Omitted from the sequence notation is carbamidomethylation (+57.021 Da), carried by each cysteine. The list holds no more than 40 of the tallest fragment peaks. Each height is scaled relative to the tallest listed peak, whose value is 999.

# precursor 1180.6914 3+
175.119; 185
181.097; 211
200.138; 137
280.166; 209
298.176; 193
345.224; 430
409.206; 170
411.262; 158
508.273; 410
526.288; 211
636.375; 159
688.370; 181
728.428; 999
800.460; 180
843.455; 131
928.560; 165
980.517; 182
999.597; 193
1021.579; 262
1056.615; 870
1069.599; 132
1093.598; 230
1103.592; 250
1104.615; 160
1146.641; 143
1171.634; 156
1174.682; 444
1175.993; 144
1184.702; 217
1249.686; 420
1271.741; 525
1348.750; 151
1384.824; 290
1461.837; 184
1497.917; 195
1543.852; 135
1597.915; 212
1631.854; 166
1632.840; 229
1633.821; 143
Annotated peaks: {"175.119": "y1", "345.224": "y3", "800.460": "y7", "928.560": "y8", "999.597": "y9", "1056.615": "y10", "1184.702": "y11", "1271.741": "y12", "636.375": "y12++", "1384.824": "y13", "1497.917": "y14", "1146.641": "b11", "1543.852": "b15", "1021.579": "b20++", "1597.915": "b31++", "1069.599": "b21-NH3++", "200.138": "a2", "1174.682": "prec-NH3+++"}
Likeliest peptide: NIPRGPQLAAQNLGISLANLLLSKGAKNILDVAR as its M+1 isotope - 90%
Theoretical neutral mass: 3538.0471 Da | Share of listed intensity explained: 48% | Bond coverage: 12 of 33 | Protein match: Porphobilinogen deaminase (HMBS, P08397) | Residues the ladder does not order: N1-Q11, N12-I15, S16-L20, N28-D31, V32-A33
Probably mixed in: AKDQDILDLVGVLHDPETLLR/2 at m/z 1180.65, with y6 728.428, y7 843.455, y8 980.517, y9 1093.598, y11 1249.686, y12 1348.750, y13 1461.837

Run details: Organism(s): Homo sapiens. The enzyme used for digestion was trypsin. The spectra were recorded with HCD fragmentation.